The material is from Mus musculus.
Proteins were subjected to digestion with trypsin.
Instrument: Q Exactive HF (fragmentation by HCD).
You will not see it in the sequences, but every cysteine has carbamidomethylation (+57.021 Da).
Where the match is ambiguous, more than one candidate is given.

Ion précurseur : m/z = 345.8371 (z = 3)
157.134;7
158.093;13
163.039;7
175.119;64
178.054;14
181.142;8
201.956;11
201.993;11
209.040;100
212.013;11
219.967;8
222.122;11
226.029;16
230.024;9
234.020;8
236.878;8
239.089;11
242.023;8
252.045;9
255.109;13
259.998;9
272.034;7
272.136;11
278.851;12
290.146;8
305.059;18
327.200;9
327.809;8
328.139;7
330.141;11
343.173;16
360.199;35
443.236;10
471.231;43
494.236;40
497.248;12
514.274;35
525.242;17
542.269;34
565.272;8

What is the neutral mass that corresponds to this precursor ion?
1034.489 Da [(m/z − 1.00728) × 3].

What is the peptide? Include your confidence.
DRAQAFGDR [0.99]

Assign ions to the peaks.
y1 (175.12), y2 (290.15), y4 (494.24), y5 (565.27), b2 (272.14), b3 (343.17), b4 (471.23), b5 (542.27), y1-NH3 (158.09), y3-NH3 (330.14), b2-NH3 (255.11), b5-NH3 (525.24), a4 (443.24), a5 (514.27)

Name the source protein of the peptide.
Apolipoprotein E (Apoe, P08226), residues 215 to 223.

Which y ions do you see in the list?
y1, y2, y4 and y5.

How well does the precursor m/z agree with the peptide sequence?
The mass error is +0.1 ppm, as the calculated m/z is 345.8371.

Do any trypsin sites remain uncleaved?
Uncut after R2; total 1.